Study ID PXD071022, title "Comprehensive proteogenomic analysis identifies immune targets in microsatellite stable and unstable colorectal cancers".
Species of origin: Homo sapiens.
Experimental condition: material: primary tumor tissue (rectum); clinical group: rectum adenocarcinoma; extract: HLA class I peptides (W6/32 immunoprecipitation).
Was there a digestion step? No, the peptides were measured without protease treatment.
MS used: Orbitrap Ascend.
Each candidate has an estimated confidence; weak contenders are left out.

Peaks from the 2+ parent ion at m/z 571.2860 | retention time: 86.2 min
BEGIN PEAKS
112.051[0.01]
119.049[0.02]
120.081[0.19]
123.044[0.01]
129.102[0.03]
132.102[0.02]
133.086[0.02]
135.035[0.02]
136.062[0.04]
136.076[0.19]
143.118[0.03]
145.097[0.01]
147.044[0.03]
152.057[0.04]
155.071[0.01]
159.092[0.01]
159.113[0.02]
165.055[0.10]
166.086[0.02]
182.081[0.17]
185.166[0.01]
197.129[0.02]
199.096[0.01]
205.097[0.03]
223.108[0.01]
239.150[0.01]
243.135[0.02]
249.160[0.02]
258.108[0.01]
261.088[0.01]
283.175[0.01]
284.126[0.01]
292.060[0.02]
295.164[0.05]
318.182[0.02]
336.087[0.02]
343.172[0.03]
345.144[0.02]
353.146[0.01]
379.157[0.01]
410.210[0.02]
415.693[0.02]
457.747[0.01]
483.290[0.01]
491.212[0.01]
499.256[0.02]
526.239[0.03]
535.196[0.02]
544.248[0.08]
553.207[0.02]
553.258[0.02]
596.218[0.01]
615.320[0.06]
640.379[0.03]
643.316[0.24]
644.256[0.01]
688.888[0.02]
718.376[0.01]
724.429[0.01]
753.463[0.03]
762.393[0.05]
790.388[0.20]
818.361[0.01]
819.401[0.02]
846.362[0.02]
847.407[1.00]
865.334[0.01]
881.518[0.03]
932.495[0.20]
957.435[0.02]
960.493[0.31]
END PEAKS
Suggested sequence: RADNSVFGLY (very high)
Calculated monoisotopic mass: 1140.5564 Da; Error: +0.9 ppm; Intensity explained: 73%; Bond coverage: 6 of 9; Protein's organism: Homo sapiens; Precursor neutral mass: 1140.557 Da; Stretches of unproven order: R1-D3, N4-S5
Peak labels: b8 847.407 | b9 960.493 | b6 643.316 | b7 790.388 | a9 932.495 | immonium Y 136.076 | immonium F 120.081 | y1 182.081 | b5 544.248 | a6 615.320 | y2 295.164 | a7 762.393 | internal-FG 205.097 | b5-H2O 526.239 | b3 343.172 | b8-NH3++ 415.693 | internal-FGL 318.182 | y4 499.256